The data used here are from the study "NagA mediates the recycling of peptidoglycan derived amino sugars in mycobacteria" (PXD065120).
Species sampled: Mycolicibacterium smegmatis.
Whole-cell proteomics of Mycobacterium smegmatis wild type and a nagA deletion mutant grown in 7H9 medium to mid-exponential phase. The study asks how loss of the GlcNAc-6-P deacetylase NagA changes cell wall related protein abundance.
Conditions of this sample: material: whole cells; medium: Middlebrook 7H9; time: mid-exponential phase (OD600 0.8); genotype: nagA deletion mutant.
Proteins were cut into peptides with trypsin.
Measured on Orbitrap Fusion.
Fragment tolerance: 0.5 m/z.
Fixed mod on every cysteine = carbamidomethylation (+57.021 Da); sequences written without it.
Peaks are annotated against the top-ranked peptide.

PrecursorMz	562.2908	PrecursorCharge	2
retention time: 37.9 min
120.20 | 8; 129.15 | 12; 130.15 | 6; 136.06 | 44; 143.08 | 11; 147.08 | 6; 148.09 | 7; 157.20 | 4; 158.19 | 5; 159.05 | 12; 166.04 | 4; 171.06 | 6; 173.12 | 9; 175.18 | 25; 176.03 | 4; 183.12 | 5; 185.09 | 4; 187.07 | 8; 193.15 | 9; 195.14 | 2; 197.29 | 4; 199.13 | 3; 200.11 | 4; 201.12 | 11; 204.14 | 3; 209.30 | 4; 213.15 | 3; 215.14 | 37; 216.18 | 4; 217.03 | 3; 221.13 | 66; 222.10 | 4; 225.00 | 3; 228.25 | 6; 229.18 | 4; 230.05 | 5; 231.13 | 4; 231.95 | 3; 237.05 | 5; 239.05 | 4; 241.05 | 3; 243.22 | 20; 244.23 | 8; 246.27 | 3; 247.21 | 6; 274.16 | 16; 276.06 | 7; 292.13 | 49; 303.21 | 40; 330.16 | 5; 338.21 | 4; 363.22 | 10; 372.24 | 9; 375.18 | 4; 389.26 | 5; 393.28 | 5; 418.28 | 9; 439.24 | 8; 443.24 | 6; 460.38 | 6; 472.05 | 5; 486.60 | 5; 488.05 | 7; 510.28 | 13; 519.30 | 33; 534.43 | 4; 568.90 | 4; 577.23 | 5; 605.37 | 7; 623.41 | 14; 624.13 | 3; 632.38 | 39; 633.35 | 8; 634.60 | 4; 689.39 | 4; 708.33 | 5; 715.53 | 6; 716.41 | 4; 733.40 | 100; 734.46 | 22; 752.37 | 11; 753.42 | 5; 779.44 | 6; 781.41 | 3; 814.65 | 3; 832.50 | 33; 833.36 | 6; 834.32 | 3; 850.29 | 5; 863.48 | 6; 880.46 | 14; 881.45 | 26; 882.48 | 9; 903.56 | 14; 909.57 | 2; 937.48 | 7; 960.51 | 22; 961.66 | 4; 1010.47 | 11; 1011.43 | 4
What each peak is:
- y(1) +R, 175.18
- y(3) +AG, 303.21
- y(4) +D, 418.28
- y(5) +T, 519.30
- y(6) +L, 632.38
- y(7) +T, 733.40
- y(8) +V, 832.50
- y(9) +A, 903.56
- y(10) +G, 960.51
- b(2) +YG, 221.13
- b(3) +A, 292.13
- b(6) +VTL, 605.37
- y(2)-NH3, 215.14
- b(3)-H2O, 274.16
- a(2), 193.15
- a(4), 363.22
- y(6) 13C, 633.35
- y(7) 13C, 734.46
- y(8) 13C, 833.36
- y(10) 13C, 961.66
Match: YGAVTLTDAGR
Confidence: 99%
Modified residues: none; Formula: C48H78N14O17; Calculated monoisotopic mass: 1122.5669 Da; Precursor error: +0.1 ppm; Share of listed intensity explained: 51%; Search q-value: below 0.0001; Taxon: Mycolicibacterium smegmatis; Observed mass: 1122.567 Da